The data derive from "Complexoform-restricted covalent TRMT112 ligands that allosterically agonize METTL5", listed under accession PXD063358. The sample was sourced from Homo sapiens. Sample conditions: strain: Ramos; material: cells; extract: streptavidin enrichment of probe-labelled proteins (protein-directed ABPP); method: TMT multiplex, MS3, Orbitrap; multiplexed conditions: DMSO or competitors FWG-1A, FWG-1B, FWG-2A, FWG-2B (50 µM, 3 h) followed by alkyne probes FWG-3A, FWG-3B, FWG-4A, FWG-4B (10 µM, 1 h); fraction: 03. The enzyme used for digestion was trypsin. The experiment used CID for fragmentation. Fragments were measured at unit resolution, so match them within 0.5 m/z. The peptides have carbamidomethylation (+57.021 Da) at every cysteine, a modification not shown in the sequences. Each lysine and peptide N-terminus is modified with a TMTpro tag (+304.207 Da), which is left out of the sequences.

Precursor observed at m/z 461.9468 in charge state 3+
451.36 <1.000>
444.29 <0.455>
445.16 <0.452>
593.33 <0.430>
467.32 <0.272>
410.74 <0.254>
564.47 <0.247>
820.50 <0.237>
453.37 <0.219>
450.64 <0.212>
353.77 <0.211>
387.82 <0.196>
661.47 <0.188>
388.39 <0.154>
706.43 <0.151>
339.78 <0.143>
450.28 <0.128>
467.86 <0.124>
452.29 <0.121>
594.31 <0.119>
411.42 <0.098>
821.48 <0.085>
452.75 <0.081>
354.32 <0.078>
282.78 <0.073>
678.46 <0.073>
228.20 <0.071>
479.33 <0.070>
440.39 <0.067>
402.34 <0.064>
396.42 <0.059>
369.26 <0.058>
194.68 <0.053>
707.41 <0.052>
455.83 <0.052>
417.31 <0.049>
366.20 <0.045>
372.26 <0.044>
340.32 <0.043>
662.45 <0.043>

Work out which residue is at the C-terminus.
Lysine (K).

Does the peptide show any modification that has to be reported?
No, there is none to report.

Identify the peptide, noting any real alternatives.
AVACNIK
Certainty: good

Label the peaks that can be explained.
- y2++, 282.78
- y3++, 339.78
- b4++, 353.77
- b5++, 410.74
- y1, 451.36
- y1 isotope, 452.29
- b6++, 467.32
- y2, 564.47
- y3-NH3, 661.47
- y3-NH3 isotope, 662.45
- y3, 678.46
- b4, 706.43
- b4 isotope, 707.41
- b5, 820.50
- b5 isotope, 821.48

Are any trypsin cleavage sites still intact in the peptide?
It has none.